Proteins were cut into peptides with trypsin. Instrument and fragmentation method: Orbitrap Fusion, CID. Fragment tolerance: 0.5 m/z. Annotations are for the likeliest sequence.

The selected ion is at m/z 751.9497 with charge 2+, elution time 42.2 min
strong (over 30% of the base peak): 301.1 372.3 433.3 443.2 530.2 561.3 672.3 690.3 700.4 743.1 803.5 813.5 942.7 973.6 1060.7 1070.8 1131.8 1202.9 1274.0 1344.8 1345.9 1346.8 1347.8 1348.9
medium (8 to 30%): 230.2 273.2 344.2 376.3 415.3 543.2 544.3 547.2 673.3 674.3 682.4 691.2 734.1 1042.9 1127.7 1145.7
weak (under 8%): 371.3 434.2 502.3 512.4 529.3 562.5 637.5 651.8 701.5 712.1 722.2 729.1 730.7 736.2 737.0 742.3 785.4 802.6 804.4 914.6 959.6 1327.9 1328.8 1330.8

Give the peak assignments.
mz,ion
273.2,a1
301.1,b1
344.2,a2
372.3,b2
376.3,y1
415.3,a3 or y2-H2O
433.3,y2
434.2,y2 isotope
443.2,b3
502.3,a4
512.4,b4-H2O
530.2,b4
543.2,y3-H2O
544.3,y3-NH3
561.3,y3
562.5,y3 isotope
682.4,b5-H2O
690.3,y4
691.2,y4 isotope
700.4,b5
701.5,b5 isotope
743.1,parent-H2O++
803.5,y5
804.4,y5 isotope
813.5,b6
914.6,a7
942.7,b7
973.6,y6
1060.7,y7
1070.8,b8
1127.7,b9
1131.8,y8
1202.9,y9

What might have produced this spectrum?
(+229.16)-AAASK(+42.01)LEQGK(+229.16) (0.99)